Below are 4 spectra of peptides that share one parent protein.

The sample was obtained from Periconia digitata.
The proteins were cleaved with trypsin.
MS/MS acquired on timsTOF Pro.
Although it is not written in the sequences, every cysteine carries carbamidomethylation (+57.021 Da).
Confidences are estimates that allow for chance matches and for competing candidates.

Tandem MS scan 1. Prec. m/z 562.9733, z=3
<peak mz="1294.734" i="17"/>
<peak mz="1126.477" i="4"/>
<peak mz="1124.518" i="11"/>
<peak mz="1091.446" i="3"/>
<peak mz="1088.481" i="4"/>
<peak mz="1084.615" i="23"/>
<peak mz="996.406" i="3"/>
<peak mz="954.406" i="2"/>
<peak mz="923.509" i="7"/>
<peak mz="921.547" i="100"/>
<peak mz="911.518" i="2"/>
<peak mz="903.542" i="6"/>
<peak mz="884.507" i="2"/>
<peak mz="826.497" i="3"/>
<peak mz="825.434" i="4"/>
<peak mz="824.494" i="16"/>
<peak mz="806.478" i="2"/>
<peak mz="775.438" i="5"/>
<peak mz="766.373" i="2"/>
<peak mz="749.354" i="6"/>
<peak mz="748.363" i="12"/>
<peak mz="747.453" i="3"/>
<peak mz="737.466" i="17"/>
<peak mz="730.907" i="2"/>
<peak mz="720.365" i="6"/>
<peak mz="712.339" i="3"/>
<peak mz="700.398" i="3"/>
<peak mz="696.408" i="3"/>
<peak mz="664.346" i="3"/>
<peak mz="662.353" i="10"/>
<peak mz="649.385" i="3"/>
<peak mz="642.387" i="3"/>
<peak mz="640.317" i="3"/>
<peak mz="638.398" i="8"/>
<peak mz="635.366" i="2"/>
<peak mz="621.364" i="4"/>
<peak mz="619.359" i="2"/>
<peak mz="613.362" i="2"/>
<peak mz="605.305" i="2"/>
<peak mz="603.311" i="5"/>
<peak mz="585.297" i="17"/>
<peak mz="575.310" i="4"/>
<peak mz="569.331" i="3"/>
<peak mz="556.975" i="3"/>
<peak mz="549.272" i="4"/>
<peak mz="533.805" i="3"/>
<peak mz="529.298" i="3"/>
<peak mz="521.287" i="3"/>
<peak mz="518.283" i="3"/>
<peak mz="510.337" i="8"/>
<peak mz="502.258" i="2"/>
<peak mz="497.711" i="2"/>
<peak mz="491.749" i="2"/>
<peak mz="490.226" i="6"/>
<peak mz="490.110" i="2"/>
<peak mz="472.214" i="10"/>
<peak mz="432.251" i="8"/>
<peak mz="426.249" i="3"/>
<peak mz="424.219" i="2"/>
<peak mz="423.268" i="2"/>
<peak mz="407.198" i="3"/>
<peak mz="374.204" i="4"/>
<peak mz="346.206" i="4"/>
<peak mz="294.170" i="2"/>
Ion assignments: 510.337 is y4 | 638.398 is y5 | 737.466 is y6 | 824.494 is y7 | 921.547 is y8 | 1084.615 is y9 | 1294.734 is y11 | 432.251 is y11^3 | 490.226 is b4 | 603.311 is b5 | 766.373 is b6 | 621.364 is y5-NH3 | 806.478 is y7-H2O | 903.542 is y8-H2O | 533.805 is y9-H2O^2 | 472.214 is b4-H2O | 585.297 is b5-H2O | 748.363 is b6-H2O | 749.354 is b6-NH3 | 556.975 is prec-H2O^3 | 374.204 is internal YPL | 549.272 is internal PSVQH
Proposed peptide: QTYPLYPSVQHLLK
Estimated probability: 99%

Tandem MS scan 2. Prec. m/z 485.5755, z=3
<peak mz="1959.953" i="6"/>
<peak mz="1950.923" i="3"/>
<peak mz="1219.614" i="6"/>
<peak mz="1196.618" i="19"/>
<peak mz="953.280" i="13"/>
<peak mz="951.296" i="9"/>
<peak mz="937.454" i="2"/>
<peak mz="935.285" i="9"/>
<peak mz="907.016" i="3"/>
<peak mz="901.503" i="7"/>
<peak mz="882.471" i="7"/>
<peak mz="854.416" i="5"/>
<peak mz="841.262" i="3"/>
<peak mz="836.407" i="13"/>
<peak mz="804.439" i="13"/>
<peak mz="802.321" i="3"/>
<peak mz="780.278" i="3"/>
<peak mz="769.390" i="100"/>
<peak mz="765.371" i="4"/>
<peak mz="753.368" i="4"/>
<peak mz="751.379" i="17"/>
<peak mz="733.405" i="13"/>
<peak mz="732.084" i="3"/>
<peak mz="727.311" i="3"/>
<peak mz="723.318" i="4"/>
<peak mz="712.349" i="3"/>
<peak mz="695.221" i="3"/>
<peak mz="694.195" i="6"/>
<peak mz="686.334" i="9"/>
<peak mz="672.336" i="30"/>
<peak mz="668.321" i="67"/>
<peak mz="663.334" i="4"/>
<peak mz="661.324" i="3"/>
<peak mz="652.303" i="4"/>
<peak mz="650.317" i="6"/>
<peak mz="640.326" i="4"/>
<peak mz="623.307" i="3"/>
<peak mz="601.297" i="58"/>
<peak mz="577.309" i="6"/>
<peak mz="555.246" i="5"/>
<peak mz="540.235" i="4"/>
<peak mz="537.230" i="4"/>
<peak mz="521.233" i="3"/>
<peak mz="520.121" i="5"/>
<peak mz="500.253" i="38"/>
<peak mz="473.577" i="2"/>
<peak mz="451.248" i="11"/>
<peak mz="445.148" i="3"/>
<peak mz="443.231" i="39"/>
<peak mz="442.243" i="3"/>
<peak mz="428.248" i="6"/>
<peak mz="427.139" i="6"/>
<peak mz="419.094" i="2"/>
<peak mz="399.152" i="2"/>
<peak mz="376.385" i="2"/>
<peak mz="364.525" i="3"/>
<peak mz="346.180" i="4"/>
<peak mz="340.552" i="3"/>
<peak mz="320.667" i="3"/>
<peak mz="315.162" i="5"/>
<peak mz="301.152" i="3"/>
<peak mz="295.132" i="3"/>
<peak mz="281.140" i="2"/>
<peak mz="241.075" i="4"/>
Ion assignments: 346.180 is y3 | 443.231 is y4 | 500.253 is y5 | 601.297 is y6 | 301.152 is y6^2 | 672.336 is y7 | 769.390 is y8 | 882.471 is y9 | 1196.618 is y12 | 663.334 is y13^2 | 445.148 is b4 | 686.334 is b6 | 854.416 is b8 | 751.379 is y8-H2O | 241.075 is b2-H2O | 427.139 is b4-H2O | 668.321 is b6-H2O | 765.371 is b7-H2O | 836.407 is b8-H2O | 937.454 is b9-H2O | 315.162 is internal ADK | 428.248 is internal ADKI
Proposed peptide: EEADKIPATGPNGR
Estimated probability: 99%

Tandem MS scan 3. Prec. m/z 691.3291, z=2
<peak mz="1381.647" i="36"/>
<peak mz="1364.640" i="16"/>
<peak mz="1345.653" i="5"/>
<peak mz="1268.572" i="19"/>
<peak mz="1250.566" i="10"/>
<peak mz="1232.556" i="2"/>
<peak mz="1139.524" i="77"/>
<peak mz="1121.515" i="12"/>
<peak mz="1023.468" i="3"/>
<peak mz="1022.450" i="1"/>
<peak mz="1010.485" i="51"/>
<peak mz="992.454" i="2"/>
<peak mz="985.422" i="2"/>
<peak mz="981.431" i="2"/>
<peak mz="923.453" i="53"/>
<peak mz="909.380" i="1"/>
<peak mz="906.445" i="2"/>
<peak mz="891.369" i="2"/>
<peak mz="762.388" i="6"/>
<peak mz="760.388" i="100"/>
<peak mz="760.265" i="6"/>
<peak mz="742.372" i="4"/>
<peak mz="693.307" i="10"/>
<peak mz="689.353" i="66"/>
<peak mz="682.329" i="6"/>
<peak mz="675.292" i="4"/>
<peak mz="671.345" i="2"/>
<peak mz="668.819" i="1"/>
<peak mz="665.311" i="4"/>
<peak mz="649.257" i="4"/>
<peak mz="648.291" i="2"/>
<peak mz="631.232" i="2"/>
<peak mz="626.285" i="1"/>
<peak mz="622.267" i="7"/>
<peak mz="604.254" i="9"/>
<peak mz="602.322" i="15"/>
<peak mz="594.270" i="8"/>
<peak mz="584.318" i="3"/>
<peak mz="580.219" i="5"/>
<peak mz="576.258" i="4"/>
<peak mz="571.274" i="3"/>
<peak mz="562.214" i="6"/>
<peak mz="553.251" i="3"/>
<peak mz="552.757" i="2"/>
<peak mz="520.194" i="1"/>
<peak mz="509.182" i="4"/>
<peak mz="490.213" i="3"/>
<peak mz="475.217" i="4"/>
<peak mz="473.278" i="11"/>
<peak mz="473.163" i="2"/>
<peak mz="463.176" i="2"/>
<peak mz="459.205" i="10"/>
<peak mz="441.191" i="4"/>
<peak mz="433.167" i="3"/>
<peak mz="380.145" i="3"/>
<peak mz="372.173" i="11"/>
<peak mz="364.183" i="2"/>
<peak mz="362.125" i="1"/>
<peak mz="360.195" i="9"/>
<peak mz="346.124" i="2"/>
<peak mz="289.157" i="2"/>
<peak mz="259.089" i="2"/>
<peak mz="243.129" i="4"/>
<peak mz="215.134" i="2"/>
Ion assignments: 289.157 is y2 | 360.195 is y3 | 473.278 is y4 | 602.322 is y5 | 689.353 is y6 | 760.388 is y7 | 923.453 is y8 | 1010.485 is y9 | 1139.524 is y10 | 1268.572 is y11 | 243.129 is b2 | 372.173 is b3 | 459.205 is b4 | 622.267 is b5 | 693.307 is b6 | 909.380 is b8 | 1022.450 is b9 | 584.318 is y5-H2O | 671.345 is y6-H2O | 742.372 is y7-H2O | 1121.515 is y10-H2O | 1250.566 is y11-H2O | 441.191 is b4-H2O | 604.254 is b5-H2O | 675.292 is b6-H2O | 891.369 is b8-H2O | 215.134 is a2 | 594.270 is a5 | 665.311 is a6 | 682.329 is prec-H2O^2 | 1381.647 is prec | 259.089 is internal EE | 346.124 is internal EES | 380.145 is internal ESY | 509.182 is internal EESY
Proposed peptide: IEESYASELANR
Estimated probability: 99%

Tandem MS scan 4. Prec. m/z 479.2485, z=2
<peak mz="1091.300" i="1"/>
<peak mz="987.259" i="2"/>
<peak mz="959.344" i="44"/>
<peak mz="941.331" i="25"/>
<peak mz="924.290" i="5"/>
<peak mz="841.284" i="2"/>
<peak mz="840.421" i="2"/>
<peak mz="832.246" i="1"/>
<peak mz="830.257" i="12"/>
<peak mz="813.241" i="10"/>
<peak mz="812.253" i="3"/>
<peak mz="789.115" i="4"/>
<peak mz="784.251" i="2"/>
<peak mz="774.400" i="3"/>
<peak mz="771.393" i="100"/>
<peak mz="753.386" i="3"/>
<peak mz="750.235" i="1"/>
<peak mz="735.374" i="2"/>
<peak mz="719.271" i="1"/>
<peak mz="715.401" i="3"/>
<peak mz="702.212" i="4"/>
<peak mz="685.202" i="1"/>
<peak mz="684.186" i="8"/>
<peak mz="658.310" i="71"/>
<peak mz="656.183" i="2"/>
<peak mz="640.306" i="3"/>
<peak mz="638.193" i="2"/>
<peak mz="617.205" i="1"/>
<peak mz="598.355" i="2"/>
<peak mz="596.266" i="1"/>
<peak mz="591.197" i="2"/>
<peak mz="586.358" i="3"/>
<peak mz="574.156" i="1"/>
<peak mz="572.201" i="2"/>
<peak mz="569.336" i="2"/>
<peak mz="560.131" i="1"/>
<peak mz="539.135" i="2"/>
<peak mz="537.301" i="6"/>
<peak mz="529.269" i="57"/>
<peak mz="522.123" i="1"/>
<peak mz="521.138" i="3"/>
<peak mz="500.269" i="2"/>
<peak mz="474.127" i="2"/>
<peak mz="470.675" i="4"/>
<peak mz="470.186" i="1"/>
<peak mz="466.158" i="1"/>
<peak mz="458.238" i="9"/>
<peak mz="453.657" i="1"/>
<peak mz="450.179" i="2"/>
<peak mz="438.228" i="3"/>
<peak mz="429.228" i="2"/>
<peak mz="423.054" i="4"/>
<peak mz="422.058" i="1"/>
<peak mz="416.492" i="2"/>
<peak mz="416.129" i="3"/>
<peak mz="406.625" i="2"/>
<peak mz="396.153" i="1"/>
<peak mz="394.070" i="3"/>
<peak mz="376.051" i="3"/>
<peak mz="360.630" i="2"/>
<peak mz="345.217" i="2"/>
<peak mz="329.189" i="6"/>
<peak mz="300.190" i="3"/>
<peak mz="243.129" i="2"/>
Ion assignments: 329.189 is y3 | 458.238 is y4 | 529.269 is y5 | 658.310 is y6 | 771.393 is y7 | 300.190 is b3 | 429.228 is b4 | 500.269 is b5 | 640.306 is y6-H2O | 753.386 is y7-H2O
Proposed peptide: SVLEAEPGR
Estimated probability: 99%

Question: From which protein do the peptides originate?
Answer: Uncharacterized protein (PDIGIT_LOCUS9159, A0A9W4UI10).

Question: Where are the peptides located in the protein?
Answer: QTYPLYPSVQHLLK (173-186), EEADKIPATGPNGR (193-206), IEESYASELANR (219-230), SVLEAEPGR (418-426).

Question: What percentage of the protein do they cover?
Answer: The protein has 429 residues and they cover 49 of them (11%).